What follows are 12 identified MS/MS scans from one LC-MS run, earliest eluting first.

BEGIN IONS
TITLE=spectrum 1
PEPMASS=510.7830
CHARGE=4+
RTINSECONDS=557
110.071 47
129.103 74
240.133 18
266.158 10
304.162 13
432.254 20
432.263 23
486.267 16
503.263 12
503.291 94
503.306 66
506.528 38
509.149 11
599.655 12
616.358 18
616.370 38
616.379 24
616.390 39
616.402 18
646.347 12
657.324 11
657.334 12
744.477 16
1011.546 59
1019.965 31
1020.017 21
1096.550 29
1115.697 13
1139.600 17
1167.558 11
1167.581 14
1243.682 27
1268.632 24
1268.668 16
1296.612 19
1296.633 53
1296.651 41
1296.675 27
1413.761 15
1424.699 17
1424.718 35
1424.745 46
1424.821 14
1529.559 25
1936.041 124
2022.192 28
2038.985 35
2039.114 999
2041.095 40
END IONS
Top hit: [Gln->pyro-Glu]-QERKRAQSEAEKLAKER - 90%
Chemical formula: C84H146N30O29
Precursor error: +7.7 ppm
Explained intensity: 16%
Backbone bonds with an ion: 7 of 16
Fragment matches:
y4: 503.291
b11: 1296.633
precursor-17^4+: 506.528
b12: 1424.718
b9: 1096.550
a11: 1268.632
y5: 616.379
y3: 432.254
a10: 1139.600
y4-17: 486.267
y6: 744.477
b10: 1167.581
y2: 304.162

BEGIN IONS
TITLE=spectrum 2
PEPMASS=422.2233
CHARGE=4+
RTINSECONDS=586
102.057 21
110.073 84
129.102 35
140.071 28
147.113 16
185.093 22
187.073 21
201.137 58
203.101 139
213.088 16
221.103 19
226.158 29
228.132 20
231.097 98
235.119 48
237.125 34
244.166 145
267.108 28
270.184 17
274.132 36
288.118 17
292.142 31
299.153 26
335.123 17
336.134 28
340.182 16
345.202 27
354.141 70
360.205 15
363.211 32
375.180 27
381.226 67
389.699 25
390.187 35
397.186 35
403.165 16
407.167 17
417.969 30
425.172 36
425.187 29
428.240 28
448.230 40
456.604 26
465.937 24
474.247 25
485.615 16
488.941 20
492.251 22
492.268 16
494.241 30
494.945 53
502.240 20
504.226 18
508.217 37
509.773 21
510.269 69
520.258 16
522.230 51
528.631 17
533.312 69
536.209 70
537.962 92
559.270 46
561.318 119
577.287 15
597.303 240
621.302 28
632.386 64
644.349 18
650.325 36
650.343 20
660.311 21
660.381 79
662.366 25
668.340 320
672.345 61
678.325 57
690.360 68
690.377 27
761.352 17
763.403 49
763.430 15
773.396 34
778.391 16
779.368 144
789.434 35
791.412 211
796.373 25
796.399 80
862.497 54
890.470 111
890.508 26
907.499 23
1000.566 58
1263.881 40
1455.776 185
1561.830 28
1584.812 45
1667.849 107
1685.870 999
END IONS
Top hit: TEGPHVGLVQASEHPK - 99%
Chemical formula: C73H116N22O24
Precursor error: +6.4 ppm
Explained intensity: 65%
Backbone bonds with an ion: 14 of 15
Fragment matches:
precursor: 1685.870
y6: 668.340
y5: 597.303
b8: 791.412
y14: 1455.776
y2: 244.166
y7-17: 779.368
a2: 203.101
b9: 890.470
b2: 231.097
H immonium: 110.073
y7: 796.399
internal-SEH: 354.141
y4: 510.269
y3: 381.226
b7: 678.325
b5: 522.230
internal-PH: 235.119
y15: 1584.812
y8^2+: 448.230
y6-18: 650.325
y7-17^2+: 390.187
y1-18: 129.102
b8-18: 773.396
internal-GPH: 292.142
precursor-17^4+: 417.969
a5: 494.241
y2-18: 226.158
internal-SEH-18: 336.134
internal-EH: 267.108
b6: 621.302
y5^2+: 299.153
y7-18^2+: 389.699
y4-18: 492.251
E immonium: 102.057
internal-EG: 187.073
b7-18: 660.311
b10^2+: 509.773
b5-18: 504.226
b3: 288.118
internal-VGL: 270.184
b2-18: 213.088
y7-18: 778.391
y1: 147.113

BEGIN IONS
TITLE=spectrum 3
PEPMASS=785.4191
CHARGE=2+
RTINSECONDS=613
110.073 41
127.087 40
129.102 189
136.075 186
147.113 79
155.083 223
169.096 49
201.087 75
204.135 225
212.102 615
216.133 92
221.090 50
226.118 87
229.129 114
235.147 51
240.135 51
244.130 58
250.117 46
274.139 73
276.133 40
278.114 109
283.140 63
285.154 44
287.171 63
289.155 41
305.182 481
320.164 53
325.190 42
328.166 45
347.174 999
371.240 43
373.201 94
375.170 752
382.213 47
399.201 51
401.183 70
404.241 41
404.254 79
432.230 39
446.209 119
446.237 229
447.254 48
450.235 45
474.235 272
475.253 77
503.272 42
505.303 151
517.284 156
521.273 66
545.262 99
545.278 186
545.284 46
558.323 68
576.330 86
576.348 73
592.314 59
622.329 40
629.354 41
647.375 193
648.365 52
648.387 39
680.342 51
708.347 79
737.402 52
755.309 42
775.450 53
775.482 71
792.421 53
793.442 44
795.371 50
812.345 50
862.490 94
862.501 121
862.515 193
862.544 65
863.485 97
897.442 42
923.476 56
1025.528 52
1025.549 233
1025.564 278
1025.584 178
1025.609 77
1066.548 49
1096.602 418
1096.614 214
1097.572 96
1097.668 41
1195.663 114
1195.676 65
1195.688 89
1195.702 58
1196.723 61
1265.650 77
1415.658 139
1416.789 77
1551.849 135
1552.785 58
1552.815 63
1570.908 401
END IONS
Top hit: PGGYVAYSKAATVTGK - 99%
Chemical formula: C71H112N18O22
Precursor error: +2.4 ppm
Explained intensity: 56%
Backbone bonds with an ion: 14 of 15
Fragment matches:
a4: 347.174
b4: 375.170
b3: 212.102
y3: 305.182
y11: 1096.602
y10: 1025.564
b5: 474.235
y2: 204.135
b2: 155.083
y7: 647.375
y1-18: 129.102
b6: 545.278
Y immonium: 136.075
y5: 505.303
y9: 862.501
y12: 1195.663
internal-GGY: 278.114
internal-SK: 216.133
internal-AAT-18: 226.118
y6: 576.330
y1: 147.113
y4: 404.254
b7: 708.347
b13: 1265.650
y8: 775.482
y6-18: 558.323
y3-18: 287.171
internal-AAT: 244.130
b9: 923.476
internal-GYV: 320.164
a7: 680.342
b8: 795.371
internal-AYSK: 450.235
y7-18: 629.354
a2: 127.087

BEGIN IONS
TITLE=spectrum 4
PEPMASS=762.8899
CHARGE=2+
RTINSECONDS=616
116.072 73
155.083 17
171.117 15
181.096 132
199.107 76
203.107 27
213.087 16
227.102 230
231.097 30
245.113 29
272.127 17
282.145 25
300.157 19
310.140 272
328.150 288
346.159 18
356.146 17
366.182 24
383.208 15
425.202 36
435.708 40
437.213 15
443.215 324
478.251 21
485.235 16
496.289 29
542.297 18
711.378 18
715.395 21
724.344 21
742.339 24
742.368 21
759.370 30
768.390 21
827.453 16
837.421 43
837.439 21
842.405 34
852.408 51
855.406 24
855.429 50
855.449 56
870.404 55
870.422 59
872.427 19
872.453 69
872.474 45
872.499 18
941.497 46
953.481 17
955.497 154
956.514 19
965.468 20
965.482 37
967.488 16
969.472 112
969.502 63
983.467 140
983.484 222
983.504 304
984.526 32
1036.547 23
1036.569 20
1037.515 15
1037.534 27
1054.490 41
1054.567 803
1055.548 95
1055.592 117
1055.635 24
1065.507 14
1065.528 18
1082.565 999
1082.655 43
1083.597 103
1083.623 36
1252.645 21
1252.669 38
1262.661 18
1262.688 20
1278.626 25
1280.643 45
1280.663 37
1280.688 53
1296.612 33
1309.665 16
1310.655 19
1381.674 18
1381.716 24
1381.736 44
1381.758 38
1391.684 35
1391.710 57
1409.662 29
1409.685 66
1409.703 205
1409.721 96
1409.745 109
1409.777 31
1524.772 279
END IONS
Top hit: IPERAGSGSQVPTEP - 99%
Chemical formula: C64H105N19O24
Precursor error: +4.8 ppm
Explained intensity: 54%
Backbone bonds with an ion: 9 of 14
Fragment matches:
b11: 1082.565
a11: 1054.567
y4: 443.215
y3-18: 328.150
precursor: 1524.772
y2-18: 227.102
b10: 983.484
b14: 1409.703
a10: 955.497
y1: 116.072
b9: 855.429
b9-18: 837.421
a13: 1252.669
b10-18: 965.482
b13: 1280.663
y4-18: 425.202
b14-18: 1391.684
y13-18: 1296.612
y2: 245.113
b4: 496.289
a14: 1381.716
b8: 768.390
b7: 711.378
y3: 346.159
b11-17: 1065.528
b13-18: 1262.661

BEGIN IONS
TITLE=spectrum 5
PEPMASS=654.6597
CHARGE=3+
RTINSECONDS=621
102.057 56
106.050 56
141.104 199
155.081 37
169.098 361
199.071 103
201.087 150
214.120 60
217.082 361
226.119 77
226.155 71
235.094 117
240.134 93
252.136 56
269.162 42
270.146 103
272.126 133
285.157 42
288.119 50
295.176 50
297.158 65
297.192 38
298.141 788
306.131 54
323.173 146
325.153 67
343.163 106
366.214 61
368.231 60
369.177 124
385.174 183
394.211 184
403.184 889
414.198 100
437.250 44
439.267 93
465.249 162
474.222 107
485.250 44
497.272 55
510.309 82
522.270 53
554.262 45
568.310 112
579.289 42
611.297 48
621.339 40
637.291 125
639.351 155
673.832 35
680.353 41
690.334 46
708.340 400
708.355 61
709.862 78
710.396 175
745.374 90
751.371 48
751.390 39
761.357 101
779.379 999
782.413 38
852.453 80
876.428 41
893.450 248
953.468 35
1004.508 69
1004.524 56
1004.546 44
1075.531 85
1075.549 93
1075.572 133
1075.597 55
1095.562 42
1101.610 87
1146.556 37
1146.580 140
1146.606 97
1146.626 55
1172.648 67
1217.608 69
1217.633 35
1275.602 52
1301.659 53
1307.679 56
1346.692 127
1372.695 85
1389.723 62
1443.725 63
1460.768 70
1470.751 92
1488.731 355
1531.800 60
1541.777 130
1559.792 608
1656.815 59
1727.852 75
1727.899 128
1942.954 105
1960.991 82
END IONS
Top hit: APGPAAGGEAPKAAEAAAAPAES - 99%
Chemical formula: C83H132N24O31
Precursor error: +4.2 ppm
Explained intensity: 71%
Backbone bonds with an ion: 19 of 22
Fragment matches:
b10: 779.379
y4: 403.184
internal-EAP: 298.141
b19: 1559.792
b9: 708.340
y2-18: 217.082
b2: 169.098
b18: 1488.731
a2: 141.104
b5: 394.211
y4-18: 385.174
b6: 465.249
internal-EA: 201.087
b4: 323.173
b14: 1146.580
internal-AAE: 272.126
b19-18: 1541.777
b16: 1346.692
internal-APAE: 369.177
y2: 235.094
internal-PKAAEA: 568.310
y5: 474.222
internal-AAEA: 343.163
b10-18: 761.357
internal-PAA: 240.134
b13: 1075.549
b18-18: 1470.751
b3: 226.119
b21: 1727.852
internal-PK: 226.155
b12: 1004.508
internal-GPAA: 297.158
a5: 366.214
internal-APKA: 368.231
internal-AAA: 214.120
a19: 1531.800
b20: 1656.815
y1: 106.050
internal-PGP: 252.136
E immonium: 102.057
internal-PKAAE: 497.272
y3: 306.131
b7: 522.270
a4: 295.176
y3-18: 288.119
b9-18: 690.334
a6: 437.250
internal-AAAA: 285.157
b8: 579.289
b11: 876.428
internal-APK: 297.192
internal-PG: 155.081
b16^2+: 673.832

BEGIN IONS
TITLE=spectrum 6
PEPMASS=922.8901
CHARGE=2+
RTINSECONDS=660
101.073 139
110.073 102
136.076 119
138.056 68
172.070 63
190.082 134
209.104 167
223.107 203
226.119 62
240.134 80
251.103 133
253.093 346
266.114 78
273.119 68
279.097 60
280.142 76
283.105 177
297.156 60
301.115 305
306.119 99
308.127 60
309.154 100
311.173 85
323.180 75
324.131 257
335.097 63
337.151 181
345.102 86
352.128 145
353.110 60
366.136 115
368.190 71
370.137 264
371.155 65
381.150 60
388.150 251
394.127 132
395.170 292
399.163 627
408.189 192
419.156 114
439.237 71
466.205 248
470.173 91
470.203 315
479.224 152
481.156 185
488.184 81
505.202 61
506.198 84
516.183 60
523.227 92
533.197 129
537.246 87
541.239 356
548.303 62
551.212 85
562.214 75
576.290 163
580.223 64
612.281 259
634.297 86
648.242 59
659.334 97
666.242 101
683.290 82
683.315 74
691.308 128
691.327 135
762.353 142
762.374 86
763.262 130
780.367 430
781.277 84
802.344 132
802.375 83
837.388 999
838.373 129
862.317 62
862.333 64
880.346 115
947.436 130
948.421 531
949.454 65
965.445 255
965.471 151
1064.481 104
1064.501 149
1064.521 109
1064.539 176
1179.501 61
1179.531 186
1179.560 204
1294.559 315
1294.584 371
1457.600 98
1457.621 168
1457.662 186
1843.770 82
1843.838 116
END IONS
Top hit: DGQSYDDVQGPAAAAHDAG - 99%
Chemical formula: C75H109N23O32
Precursor error: +2.6 ppm
Explained intensity: 60%
Backbone bonds with an ion: 13 of 18
Fragment matches:
y10: 837.388
y4: 399.163
y11-17: 948.421
y9: 780.367
y6: 541.239
internal-HD: 253.093
y14: 1294.559
y5: 470.203
b3: 301.115
internal-AAHD: 395.170
b4-18: 370.137
y7: 612.281
internal-AHD: 324.131
y11: 965.445
b4: 388.150
internal-SY-28: 223.107
y13: 1179.531
internal-SYDD: 481.156
b3-18: 283.105
y15: 1457.621
internal-AH: 209.104
y9-18: 762.353
internal-SY: 251.103
internal-YDD: 394.127
b7-18: 763.262
y11-18: 947.436
b5-18: 533.197
Y immonium: 136.076
b8: 880.346
y12: 1064.521
H immonium: 110.073
b6: 666.242
y6-18: 523.227
internal-PAAA: 311.173
b5: 551.212
b7: 781.277
internal-PAA: 240.134
internal-AAH: 280.142
y8: 683.315
a3: 273.119
internal-GPA: 226.119
b8-18: 862.317
internal-YD: 279.097
y4-18: 381.150
internal-GPAA: 297.156

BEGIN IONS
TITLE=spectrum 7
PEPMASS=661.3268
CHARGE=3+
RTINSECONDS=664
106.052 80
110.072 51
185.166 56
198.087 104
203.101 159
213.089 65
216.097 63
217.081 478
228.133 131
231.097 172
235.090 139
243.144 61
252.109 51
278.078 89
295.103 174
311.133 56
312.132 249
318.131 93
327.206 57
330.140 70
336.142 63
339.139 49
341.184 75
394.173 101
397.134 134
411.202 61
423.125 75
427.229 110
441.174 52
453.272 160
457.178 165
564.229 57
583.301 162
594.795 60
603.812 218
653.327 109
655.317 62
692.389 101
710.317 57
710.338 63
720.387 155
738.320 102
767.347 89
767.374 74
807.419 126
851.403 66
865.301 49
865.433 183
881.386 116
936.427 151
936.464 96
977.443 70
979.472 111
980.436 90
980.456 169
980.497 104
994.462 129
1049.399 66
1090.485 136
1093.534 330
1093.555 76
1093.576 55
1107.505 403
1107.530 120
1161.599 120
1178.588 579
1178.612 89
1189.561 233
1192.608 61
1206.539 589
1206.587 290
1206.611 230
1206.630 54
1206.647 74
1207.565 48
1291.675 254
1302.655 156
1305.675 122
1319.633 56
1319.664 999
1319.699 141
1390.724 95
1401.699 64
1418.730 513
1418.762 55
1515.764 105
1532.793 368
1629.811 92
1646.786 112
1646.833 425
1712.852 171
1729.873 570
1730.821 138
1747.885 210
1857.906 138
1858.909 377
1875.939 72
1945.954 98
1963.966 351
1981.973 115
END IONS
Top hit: [Acetyl]-ALNKNHSEGGGVIVNNTES - 95%
Chemical formula: C81H132N26O32
Precursor error: +4.3 ppm
Explained intensity: 52%
Backbone bonds with an ion: 12 of 18
Fragment matches:
b13: 1319.664
b17-18: 1729.873
b14: 1418.730
y2-18: 217.081
b16: 1646.833
b18-18: 1858.909
b15: 1532.793
b12: 1206.587
a13: 1291.675
internal-NNT-18: 312.132
b12-17: 1189.561
b12^2+: 603.812
b17: 1747.885
b17-18^2+: 865.433
internal-TE: 231.097
b13-17: 1302.655
b6: 720.387
y2: 235.090
b17-17: 1730.821
b11-17: 1090.485
b7: 807.419
b11: 1107.530
precursor: 1981.973
b15-17: 1515.764
internal-NT-18: 198.087
a6: 692.389
b8: 936.464
y3-18: 318.131
b16-17: 1629.811
y1: 106.052
b3: 341.184
internal-NNT: 330.140
internal-TE-18: 213.089
b14-17: 1401.699
internal-NT: 216.097
y3: 336.142
precursor-18^3+: 655.317
b12-18^2+: 594.795
y5: 564.229
internal-IVN: 327.206
internal-NH: 252.109
H immonium: 110.072

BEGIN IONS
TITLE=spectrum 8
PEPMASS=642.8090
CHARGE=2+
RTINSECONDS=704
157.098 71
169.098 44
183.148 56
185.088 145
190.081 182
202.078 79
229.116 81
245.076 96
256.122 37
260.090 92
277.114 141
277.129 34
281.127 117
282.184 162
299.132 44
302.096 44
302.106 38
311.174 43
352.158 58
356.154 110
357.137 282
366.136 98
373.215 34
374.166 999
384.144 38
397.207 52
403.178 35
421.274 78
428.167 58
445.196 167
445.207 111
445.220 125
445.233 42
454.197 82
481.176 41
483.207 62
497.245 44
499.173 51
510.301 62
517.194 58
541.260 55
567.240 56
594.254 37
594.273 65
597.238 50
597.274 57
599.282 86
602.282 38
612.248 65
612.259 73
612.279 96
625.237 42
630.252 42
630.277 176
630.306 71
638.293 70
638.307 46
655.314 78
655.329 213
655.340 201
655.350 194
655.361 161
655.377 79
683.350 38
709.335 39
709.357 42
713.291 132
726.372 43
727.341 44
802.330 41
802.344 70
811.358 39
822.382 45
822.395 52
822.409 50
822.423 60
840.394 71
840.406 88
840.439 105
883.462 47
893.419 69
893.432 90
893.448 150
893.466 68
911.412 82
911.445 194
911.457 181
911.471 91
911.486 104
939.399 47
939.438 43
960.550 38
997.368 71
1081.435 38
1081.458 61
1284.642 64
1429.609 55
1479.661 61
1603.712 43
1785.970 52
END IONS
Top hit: LDEGGSAPLAPSNG - 99%
Chemical formula: C53H85N15O22
Precursor error: +3.2 ppm
Explained intensity: 36%
Backbone bonds with an ion: 7 of 13
Fragment matches:
y4: 374.166
y4-17: 357.137
y7: 655.340
b10: 911.445
y2: 190.081
b7: 630.277
y3: 277.114
y5: 445.207
y4-18: 356.154
y3-17: 260.090
b10-18: 893.432
b9: 840.406
b5-18: 454.197
b2: 229.116
b7-18: 612.259
y6-17: 541.260
b9-18: 822.395
y7-17: 638.307
internal-DEG: 302.096
internal-PSN: 299.132
y8: 726.372
y8-17: 709.357

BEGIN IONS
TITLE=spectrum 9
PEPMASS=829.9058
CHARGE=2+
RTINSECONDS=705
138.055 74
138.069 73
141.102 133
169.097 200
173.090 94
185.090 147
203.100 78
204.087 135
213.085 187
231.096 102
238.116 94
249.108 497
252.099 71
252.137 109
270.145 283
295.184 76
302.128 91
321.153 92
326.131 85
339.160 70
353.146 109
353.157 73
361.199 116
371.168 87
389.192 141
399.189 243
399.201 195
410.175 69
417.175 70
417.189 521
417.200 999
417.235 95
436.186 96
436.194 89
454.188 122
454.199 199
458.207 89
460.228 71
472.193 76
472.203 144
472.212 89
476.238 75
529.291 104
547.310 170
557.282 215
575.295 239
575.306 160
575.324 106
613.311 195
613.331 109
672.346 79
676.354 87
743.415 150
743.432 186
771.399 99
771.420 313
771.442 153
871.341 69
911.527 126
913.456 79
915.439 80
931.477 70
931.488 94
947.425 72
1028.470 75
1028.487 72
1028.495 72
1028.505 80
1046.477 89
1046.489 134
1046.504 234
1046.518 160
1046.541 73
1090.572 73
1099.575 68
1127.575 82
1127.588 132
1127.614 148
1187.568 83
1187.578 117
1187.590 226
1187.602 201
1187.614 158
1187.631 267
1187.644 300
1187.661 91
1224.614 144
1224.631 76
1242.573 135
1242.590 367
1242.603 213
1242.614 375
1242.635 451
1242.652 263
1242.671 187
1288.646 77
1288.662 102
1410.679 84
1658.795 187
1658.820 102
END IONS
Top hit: DPGTTPPGHSVPVPATE - 99%
Chemical formula: C72H111N19O26
Precursor error: +1.4 ppm
Explained intensity: 32%
Backbone bonds with an ion: 8 of 16
Fragment matches:
y4: 417.200
y2: 249.108
b13: 1242.614
internal-PAT: 270.145
y4-18: 399.189
internal-PPGHSV: 575.295
y12: 1187.602
y6: 613.311
precursor: 1658.795
b2: 213.085
a2: 185.090
b5: 472.203
b13-18: 1224.614
internal-PPGH: 389.192
b11: 1046.489
b5-18: 454.188
b4-18: 353.146
y2-18: 231.096
b15: 1410.679
y13: 1288.646
y11: 1090.572
b10: 947.425
b11-18: 1028.487
b3-18: 252.099

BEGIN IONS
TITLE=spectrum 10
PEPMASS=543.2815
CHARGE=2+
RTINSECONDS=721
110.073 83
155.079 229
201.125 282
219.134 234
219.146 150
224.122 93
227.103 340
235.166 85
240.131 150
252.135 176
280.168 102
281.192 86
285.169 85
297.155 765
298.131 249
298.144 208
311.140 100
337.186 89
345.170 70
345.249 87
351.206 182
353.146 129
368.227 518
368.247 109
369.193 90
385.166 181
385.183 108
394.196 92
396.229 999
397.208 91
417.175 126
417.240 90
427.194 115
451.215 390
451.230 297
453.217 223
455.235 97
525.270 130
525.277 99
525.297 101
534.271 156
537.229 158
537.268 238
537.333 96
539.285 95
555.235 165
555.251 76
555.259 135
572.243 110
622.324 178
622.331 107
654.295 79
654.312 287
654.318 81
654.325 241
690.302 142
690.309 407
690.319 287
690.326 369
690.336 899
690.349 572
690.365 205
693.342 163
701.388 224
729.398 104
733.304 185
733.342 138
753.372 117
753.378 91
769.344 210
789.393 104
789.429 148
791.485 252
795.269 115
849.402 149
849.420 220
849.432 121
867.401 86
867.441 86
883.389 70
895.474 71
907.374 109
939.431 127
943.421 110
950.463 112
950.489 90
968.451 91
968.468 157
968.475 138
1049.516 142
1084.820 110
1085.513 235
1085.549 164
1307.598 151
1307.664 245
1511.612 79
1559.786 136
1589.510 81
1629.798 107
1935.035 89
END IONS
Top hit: GPAAVPEASSTV - 99%
Chemical formula: C46H76N12O18
Precursor error: +7.7 ppm
Explained intensity: 25%
Backbone bonds with an ion: 6 of 11
Fragment matches:
b5: 396.229
b4: 297.155
a5: 368.227
y7: 690.326
y2-18: 201.125
y2: 219.134
b2: 155.079
b7: 622.324
precursor: 1085.549
b11: 968.468
precursor-18^2+: 534.271
b10-18: 849.402
b11-18: 950.463
y8: 789.393
internal-AVPE: 397.208

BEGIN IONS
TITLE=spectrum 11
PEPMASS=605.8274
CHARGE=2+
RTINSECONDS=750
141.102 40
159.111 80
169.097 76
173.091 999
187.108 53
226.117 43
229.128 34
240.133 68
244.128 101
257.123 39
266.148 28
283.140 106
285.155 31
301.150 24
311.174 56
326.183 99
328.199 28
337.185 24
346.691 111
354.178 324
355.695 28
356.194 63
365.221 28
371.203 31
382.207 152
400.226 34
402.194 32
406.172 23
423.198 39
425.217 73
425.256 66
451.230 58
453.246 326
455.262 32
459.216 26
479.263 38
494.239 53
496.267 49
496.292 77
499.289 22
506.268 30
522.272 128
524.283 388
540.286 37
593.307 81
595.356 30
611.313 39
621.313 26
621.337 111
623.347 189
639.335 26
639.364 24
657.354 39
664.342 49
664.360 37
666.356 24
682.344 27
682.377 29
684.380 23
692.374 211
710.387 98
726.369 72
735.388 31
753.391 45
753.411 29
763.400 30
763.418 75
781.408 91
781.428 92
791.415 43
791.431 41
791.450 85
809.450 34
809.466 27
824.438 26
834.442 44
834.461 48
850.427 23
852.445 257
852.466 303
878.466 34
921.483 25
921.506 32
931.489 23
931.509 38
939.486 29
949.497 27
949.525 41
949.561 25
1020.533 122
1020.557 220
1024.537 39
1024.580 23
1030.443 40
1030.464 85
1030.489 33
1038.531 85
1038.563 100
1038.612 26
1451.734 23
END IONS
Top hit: SVPAGGAVAVSAAPG - 99%
Chemical formula: C52H87N15O18
Precursor error: +4.0 ppm
Explained intensity: 47%
Backbone bonds with an ion: 7 of 14
Fragment matches:
y2: 173.091
internal-PAGGAV: 453.246
internal-PAGGA: 354.178
b13-18: 1020.557
b9-18: 692.374
b7-18: 522.272
b8-18: 621.337
internal-PAGG: 283.140
y3: 244.128
b13: 1038.563
b9: 710.387
y10-18: 781.428
b10-18: 791.450
a2: 159.111
b2-18: 169.097
internal-AAP: 240.133
b6-18: 451.230
b2: 187.108
y3-18: 226.117
internal-AGGA: 257.123
y13: 1024.537
b7: 540.286
b11-18: 878.466
b10: 809.450
y5: 402.194
internal-GGAV: 285.155
b3-18: 266.148
b12-18: 949.497
b8: 639.335
b4-18: 337.185

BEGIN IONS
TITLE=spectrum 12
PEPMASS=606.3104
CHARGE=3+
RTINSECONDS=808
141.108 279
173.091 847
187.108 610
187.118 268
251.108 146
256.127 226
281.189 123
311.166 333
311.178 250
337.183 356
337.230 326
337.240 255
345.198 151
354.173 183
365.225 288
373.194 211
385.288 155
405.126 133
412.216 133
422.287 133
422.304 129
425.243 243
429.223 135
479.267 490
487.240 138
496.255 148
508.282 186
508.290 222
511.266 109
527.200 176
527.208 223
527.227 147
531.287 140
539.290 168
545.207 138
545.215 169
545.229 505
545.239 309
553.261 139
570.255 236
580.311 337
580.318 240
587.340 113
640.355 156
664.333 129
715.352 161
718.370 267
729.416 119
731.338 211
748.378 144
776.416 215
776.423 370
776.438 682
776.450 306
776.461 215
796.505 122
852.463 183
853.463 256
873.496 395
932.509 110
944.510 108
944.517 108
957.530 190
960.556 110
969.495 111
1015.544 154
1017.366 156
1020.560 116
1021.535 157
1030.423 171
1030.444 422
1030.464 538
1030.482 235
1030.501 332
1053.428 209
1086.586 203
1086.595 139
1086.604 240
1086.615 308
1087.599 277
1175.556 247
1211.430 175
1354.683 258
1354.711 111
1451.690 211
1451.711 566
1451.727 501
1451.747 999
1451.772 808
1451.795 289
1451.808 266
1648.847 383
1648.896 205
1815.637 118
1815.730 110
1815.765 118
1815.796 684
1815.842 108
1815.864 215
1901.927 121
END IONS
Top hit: TPAPAAAPVPAAAPASSSDPA - 90%
Chemical formula: C79H125N21O28
Precursor error: +5.0 ppm
Explained intensity: 9%
Backbone bonds with an ion: 7 of 20
Fragment matches:
y2: 187.108
b10: 873.496
b9: 776.423
b7: 580.311
y6-18: 545.215
b12: 1015.544
b13: 1086.595
b11: 944.517

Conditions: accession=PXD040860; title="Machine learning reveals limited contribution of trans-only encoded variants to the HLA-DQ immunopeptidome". The sample was obtained from Homo sapiens. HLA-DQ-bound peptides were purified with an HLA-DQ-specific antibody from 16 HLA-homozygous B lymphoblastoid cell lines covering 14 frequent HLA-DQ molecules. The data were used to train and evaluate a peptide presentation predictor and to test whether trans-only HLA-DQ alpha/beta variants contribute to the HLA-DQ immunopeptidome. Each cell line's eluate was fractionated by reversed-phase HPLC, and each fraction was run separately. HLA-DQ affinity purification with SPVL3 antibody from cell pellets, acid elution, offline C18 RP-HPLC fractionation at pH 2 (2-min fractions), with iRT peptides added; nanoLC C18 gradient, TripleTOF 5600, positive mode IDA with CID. Sample conditions: run type: fraction series; strain: IHW09090; material: HLA-homozygous B lymphoblastoid cells; medium: RPMI with 15% fetal bovine serum and sodium pyruvate; extract: HLA-DQ-bound peptides (SPVL3 antibody affinity eluate); fraction: RP-HPLC fraction 17. Measurement was carried out with no protease digestion. Spectrometer: TripleTOF 5600.